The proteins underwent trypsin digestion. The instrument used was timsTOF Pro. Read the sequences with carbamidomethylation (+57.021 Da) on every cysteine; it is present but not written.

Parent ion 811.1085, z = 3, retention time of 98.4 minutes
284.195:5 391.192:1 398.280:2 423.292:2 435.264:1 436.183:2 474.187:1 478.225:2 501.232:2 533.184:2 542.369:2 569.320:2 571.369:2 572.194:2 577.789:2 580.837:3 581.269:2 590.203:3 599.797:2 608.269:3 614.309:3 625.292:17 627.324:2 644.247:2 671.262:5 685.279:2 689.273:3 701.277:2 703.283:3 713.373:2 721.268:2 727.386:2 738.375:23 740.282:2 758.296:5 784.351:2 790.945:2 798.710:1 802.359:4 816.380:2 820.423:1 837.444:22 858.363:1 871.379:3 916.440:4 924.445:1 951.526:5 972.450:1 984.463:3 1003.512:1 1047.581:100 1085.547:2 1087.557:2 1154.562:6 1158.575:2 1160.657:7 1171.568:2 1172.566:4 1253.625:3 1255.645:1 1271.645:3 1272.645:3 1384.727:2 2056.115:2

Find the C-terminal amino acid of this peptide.
That is arginine (R).

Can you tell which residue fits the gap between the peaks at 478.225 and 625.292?
The two peaks differ by 147.067; this matches phenylalanine (F), residue mass 147.068.

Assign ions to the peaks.
391.192  y3 +TDR
478.225  y4 +S
625.292  y5 +F
738.375  y6 +L
837.444  y7 +V
1047.581  y9 +PL
1160.657  y10 +I
580.837  y10²⁺
284.195  b3 +GIL
569.320  b6 +IGD
1085.547  b12
1172.566  b13 +S
1271.645  b14 +V
1384.727  b15 +I
608.269  y5-NH3
820.423  y7-NH3
1154.562  b13-H2O
1253.625  b14-H2O
423.292  internal VIPL
1272.645  b14 M+1

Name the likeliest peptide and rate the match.
GILIGDGTGSDVSVIPLVLFSTDR [0.99]

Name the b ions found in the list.
b3, b6, b12, b13, b14 and b15.